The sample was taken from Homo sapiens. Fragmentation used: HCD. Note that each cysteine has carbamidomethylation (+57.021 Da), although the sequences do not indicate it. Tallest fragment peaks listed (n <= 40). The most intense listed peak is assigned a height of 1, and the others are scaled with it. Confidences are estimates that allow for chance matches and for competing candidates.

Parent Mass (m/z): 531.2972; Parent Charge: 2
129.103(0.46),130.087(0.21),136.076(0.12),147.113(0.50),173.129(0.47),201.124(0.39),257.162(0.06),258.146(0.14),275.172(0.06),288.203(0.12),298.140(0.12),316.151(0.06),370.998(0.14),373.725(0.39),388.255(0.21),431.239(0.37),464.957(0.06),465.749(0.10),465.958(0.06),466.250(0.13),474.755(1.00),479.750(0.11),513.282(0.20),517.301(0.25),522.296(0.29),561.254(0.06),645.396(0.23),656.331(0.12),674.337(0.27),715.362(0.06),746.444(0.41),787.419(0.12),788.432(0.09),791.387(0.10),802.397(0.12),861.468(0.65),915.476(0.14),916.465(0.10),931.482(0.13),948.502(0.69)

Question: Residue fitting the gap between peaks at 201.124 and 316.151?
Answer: The residue matching the gap of 115.027 is aspartate (D), residue mass 115.027.

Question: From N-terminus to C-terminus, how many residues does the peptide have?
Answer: It has 9 residues.

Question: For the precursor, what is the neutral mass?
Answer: 1060.580 Da, found by subtracting 1.00728 from the m/z and multiplying the difference by 2.

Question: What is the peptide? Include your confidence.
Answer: LSDTKELQK
How sure: 99%

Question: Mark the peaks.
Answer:
129.103: y1-H2O
130.087: y1-NH3
147.113: y1
173.129: a2
201.124: b2
257.162: y2-H2O
258.146: y2-NH3
275.172: y2
298.140: b3-H2O
316.151: b3
373.725: y6++
388.255: y3
431.239: y7++
465.749: y8-H2O++
474.755: y8++
517.301: y4
522.296: prec-H2O++
645.396: y5
656.331: b6-H2O
674.337: b6
746.444: y6
787.419: b7
861.468: y7
915.476: b8
931.482: y8-NH3
948.502: y8

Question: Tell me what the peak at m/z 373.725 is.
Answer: The peak at m/z 373.725 is the ion y6++, which here means the last 6 residues (TKELQK), charge 2+.

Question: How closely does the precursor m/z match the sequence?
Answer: That is an error of +3.2 ppm, since the calculated m/z is 531.2955.